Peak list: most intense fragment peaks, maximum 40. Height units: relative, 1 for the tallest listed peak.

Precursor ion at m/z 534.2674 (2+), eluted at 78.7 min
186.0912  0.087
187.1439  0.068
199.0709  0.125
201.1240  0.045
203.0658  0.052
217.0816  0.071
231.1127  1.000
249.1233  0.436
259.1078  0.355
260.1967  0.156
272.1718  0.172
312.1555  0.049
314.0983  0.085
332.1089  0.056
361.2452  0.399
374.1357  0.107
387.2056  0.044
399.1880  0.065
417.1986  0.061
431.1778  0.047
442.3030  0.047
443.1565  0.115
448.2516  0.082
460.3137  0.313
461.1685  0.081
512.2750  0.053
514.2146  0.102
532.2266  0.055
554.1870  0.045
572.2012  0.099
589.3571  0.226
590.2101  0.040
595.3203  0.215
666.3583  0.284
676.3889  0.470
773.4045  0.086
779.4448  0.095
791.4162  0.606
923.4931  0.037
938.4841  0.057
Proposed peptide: EFDSEVTIK (0.99)
Mods: none; Calculated mass: 1066.5183 Da; Error: +1.9 ppm; Matched intensity: 60%; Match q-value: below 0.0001; Protein: Ribonuclease Y (rny, Q8KEF5); Location: 76-84; Protein's organism: Chlorobaculum tepidum; Precursor neutral mass: 1066.520 Da
Annotated peaks:
260.20,y2
361.25,y3
460.31,y4
589.36,y5
676.39,y6
791.42,y7
938.48,y8
442.30,y4-H2O
773.40,y7-H2O
387.21,y7-H2O 2+
259.11,b2-H2O
374.14,b3-H2O
461.17,b4-H2O
590.21,b5-H2O
249.12,a2
199.07,int SE-H2O
201.12,int VT
203.07,int DS
217.08,int SE
314.10,int DSE-H2O
332.11,int DSE
417.20,int SEVT
431.18,int DSEV

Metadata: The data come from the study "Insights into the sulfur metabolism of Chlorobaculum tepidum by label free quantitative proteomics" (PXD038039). This sample is of Chlorobaculum tepidum TLS origin. Cleaved with trypsin. MS/MS fragmentation: HCD.